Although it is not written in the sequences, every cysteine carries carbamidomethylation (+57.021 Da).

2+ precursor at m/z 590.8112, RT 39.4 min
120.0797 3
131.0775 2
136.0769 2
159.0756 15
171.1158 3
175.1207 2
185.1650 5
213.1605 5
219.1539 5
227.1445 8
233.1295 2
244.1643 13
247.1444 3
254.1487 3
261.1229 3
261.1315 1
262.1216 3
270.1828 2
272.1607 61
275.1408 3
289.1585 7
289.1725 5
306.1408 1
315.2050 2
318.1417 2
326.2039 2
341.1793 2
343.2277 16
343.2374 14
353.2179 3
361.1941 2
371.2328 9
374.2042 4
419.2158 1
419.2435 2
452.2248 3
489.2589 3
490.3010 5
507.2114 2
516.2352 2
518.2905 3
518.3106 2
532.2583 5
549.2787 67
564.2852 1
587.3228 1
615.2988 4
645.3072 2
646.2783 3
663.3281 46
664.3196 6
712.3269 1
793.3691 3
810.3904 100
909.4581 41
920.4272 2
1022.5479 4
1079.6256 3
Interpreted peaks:
| m/z | ion |
|---|---|
| 175.12 | y1 |
| 289.16 | y3 |
| 452.22 | y4 |
| 549.28 | y5 |
| 275.14 | y5²⁺ |
| 663.33 | y6 |
| 810.39 | y7 |
| 909.46 | y8 |
| 1022.55 | y9 |
| 159.08 | b2 |
| 272.16 | b3 |
| 371.23 | b4 |
| 518.29 | b5 |
| 532.26 | y5-NH3 |
| 646.28 | y6-NH3 |
| 793.37 | y7-NH3 |
| 254.15 | b3-H2O |
| 353.22 | b4-H2O |
| 615.30 | b6-NH3 |
| 131.08 | a2 |
| 244.16 | a3 |
| 343.24 | a4 |
| 490.30 | a5 |
| 171.12 | internal GL |
| 185.17 | internal LV-CO |
| 213.16 | internal LV |
| 219.15 | internal VF-CO |
| 233.13 | internal PY-CO |
| 247.14 | internal VF |
| 261.12 | internal PY |
| 262.12 | internal FN |
| 270.18 | internal GLV |
| 318.14 | internal PYG |
| 120.08 | imm(F) |
| 136.08 | imm(Y) |
First choice: TGLVFNPYGGR
Confidence: 0.99
Alternative assignments: none close
PTMs: none; Molecular formula: C54H81N15O15; Share of listed intensity explained: 86%; Backbone bonds with an ion: 8 of 10; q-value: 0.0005; Residues the ladder does not order: T1-G2

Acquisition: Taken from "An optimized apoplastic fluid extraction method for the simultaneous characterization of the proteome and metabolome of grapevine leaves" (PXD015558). The biological material was derived from Vitis vinifera. The study optimises a vacuum-infiltration-centrifugation method to extract apoplastic fluid from grapevine leaves for simultaneous proteome and metabolome profiling. Two cultivars, Trincadeira and Regent, were sampled from clonal plants. Proteins were fractionated by 1D gel and digested in-gel. Digestion protease: trypsin. MS instrument: TripleTOF 6600.